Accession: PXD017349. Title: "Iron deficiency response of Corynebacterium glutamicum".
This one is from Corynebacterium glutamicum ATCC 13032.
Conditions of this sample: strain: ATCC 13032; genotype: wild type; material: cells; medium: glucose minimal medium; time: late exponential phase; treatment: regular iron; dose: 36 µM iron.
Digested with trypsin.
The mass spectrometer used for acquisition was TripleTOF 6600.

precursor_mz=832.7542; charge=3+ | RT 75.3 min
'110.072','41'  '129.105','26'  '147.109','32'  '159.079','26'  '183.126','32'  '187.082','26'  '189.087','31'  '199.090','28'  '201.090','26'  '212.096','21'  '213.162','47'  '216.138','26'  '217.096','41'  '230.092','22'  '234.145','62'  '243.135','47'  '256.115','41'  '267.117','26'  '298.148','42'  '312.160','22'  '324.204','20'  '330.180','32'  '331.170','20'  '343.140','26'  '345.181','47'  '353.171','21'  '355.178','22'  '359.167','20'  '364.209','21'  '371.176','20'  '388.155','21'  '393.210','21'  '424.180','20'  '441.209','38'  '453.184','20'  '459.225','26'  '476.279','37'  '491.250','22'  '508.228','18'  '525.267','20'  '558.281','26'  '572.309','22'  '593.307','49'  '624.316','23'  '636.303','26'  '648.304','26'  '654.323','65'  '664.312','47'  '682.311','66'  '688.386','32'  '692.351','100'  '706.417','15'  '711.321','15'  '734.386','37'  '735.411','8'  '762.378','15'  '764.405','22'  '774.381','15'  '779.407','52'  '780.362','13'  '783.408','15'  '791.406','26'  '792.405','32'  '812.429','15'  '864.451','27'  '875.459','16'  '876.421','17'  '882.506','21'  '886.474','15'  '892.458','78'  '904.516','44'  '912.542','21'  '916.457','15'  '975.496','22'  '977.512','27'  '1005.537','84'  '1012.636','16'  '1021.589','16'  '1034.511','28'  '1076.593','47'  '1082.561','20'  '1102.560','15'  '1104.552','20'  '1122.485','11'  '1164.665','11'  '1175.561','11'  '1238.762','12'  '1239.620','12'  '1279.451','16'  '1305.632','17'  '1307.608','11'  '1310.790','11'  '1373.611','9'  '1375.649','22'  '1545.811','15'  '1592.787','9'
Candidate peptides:
- TGLGSEHPLIANDSAELVSELESK (0.99)
PTMs: none
Monoisotopic mass: 2495.2391 Da
Explained intensity: 35%
Bonds covered: 12 of 23
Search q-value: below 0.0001
Taxon: Corynebacterium glutamicum
Stretches of unproven order: T1-G2, L3-H7, P8-L9, N12-D13, S14-E16, S19-E20, L21-E22
Ion assignments:
ion	m/z
y2	234.145
y4	476.279
y6	692.351
y7	791.406
y8	904.516
b2	159.079
b7	682.311
b9	892.458
b10	1005.537
b11	1076.593
b13	1305.632
b16	1592.787
b23(2+)	1175.561
y1-18	129.105
y2-18	216.138
y3-18	345.181
y7-17	774.381
y8-18	886.474
y21-17(2+)	1104.552
b7-18	664.312
b14-17	1375.649
a7	654.323
immonium H	110.072